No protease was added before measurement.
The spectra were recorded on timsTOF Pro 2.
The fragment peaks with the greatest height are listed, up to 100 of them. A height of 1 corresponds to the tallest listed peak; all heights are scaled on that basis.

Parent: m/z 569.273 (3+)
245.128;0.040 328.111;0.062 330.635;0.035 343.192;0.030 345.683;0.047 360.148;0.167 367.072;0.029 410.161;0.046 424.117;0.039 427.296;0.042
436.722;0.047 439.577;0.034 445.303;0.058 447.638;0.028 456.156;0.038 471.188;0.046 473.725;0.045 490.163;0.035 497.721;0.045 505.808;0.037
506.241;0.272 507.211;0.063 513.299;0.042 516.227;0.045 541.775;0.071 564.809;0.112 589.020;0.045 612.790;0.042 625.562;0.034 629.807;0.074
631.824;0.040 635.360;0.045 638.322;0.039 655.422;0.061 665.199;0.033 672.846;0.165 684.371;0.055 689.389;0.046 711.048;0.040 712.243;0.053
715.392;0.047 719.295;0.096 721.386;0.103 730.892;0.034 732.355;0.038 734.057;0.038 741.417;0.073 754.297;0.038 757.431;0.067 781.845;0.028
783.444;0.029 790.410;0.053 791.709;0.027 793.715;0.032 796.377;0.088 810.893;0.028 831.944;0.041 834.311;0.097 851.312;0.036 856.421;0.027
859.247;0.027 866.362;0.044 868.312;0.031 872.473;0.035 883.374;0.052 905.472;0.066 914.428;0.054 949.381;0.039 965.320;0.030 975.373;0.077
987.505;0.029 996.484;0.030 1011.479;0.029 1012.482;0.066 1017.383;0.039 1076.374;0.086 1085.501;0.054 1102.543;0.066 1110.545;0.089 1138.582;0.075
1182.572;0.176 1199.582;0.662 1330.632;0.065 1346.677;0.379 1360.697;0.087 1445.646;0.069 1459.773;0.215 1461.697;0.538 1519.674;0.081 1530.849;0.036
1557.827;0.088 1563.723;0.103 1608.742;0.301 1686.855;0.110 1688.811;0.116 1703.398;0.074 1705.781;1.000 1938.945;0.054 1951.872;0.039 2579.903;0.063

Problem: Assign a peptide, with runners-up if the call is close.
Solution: PFDFPDDNQNAKKVA (prob. 99%)

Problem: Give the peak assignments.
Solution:
- 445.303: y4
- 872.473: y8
- 987.505: y9
- 1102.543: y10
- 1199.582: y11
- 1346.677: y12
- 1461.697: y13
- 1608.742: y14
- 245.128: b2
- 360.148: b3
- 507.211: b4
- 719.295: b6
- 834.311: b7
- 1076.374: b9
- 427.296: y4-H2O
- 741.417: y7-NH3
- 1085.501: y10-NH3
- 1182.572: y11-NH3
- 796.377: y14-NH3++
- 1705.781: parent
- 328.111: int(PDD)
- 410.161: int(FDF)

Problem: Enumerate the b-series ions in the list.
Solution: b2, b3, b4, b6, b7 and b9.

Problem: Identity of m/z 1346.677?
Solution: It is y12 at m/z 1346.677: the last 12 residues (FPDDNQNAKKVA), charge 1+.